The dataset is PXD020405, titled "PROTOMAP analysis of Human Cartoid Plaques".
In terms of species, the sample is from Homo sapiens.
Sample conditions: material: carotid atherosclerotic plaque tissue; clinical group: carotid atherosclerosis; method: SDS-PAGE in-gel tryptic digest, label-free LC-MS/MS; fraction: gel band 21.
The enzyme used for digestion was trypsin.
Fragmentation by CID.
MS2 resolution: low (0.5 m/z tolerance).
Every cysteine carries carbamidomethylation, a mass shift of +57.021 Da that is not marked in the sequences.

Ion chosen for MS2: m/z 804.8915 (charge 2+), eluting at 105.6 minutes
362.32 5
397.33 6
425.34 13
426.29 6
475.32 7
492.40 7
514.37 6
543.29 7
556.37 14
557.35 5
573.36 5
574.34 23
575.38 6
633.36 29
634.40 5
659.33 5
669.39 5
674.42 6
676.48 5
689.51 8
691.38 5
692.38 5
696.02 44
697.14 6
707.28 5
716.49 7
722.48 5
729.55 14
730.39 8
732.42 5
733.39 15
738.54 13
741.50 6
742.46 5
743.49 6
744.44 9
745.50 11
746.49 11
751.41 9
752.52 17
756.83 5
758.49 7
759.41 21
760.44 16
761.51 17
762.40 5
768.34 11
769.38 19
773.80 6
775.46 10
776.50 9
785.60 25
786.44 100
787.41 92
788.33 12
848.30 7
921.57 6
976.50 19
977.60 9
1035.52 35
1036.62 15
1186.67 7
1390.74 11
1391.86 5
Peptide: IYPTVNCQPLGM[Oxidation]IS - almost certain
Precursor error: -0.2 ppm
Share of listed intensity explained: 28%
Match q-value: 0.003
Source protein: Kininogen-1 (KNG1, P01042)
Species: Homo sapiens
Measured neutral mass: 1607.768 Da
Interpreted peaks: 1035.52 -> y9 | 633.36 -> y6 | 574.34 -> b5 | 976.50 -> b8 | 761.51 -> y7 | 1036.62 -> y9 M+1 | 556.37 -> b5-H2O | 1390.74 -> b12 | 744.44 -> y7-NH3 | 977.60 -> b8 M+1 | 475.32 -> b4 | 1186.67 -> b10 | 848.30 -> b7 | 921.57 -> y8 | 743.49 -> y7-H2O | 575.38 -> b5 M+1 | 634.40 -> y6 M+1 | 1391.86 -> b12 M+1 | 762.40 -> y7 M+1